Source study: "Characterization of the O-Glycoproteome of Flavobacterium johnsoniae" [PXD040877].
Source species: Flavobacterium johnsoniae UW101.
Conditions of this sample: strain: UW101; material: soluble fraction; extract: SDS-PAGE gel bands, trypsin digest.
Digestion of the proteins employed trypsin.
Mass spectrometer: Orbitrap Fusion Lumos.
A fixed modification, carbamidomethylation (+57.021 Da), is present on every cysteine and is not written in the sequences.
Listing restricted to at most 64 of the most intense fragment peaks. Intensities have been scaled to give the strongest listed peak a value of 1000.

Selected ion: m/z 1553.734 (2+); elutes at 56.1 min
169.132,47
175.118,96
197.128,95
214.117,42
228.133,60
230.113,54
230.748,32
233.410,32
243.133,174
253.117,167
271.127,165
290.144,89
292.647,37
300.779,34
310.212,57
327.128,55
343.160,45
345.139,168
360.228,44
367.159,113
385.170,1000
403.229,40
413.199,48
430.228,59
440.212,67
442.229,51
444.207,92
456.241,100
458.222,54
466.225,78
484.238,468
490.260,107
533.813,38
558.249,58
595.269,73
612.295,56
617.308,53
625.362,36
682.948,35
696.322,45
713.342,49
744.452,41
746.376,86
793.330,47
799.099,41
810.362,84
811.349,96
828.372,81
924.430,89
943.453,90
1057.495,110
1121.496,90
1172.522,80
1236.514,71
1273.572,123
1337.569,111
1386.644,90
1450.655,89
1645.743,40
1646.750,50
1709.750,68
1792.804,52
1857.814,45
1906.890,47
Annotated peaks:
- 175.118: y1+
- 290.144: y2+
- 403.229: y3+
- 490.260: y4+
- 746.376: y6+
- 1121.496: y9+
- 1236.514: y10+
- 1337.569: y11+
- 1450.655: y12+
- 1709.750: y14+
- 271.127: b2+
- 385.170: b3+
- 484.238: b4+
- 612.295: b5+
- 713.342: b6+
- 828.372: b7+
- 943.453: y8-CH4SO+
- 1057.495: y9-CH4SO+
- 1172.522: y10-CH4SO+
- 1273.572: y11-CH4SO+
- 1645.743: y14-CH4SO+
- 253.117: b2-H2O+
- 367.159: b3-H2O+
- 466.225: b4-H2O+
- 595.269: b5-NH3+
- 696.322: b6-NH3+
- 810.362: b7-H2O+
- 811.349: b7-NH3+
- 924.430: b8-NH3+
- 243.133: a2+
- 456.241: a4+
- 169.132: int. PV-CO
- 197.128: int. PV
- 214.117: int. NV
- 228.133: int. LN
- 230.113: int. QT
- 310.212: int. IPV
- 327.128: int. QTD-H2O
- 345.139: int. QTD
- 360.228: int. VIF
- 444.207: int. VQTD
- 458.222: int. QTDI
- 617.308: int. PVIFC
- 1646.750: y14-CH4SO+ M+1
Putative peptide: [Acetyl]-DLNVQTDIPVIFCVLTDNNM[Oxidation]QQSIDR 0.85; none of these 0.15
Mods: acetylation on the N-terminus and oxidation on M20
Theoretical neutral mass: 3105.4747 Da
Cleavages seen: 16 of 25
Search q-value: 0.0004
Protein's organism: Flavobacterium johnsoniae
Residues the ladder does not order: D1-L2, I8-F12, C13-V14, N18-M20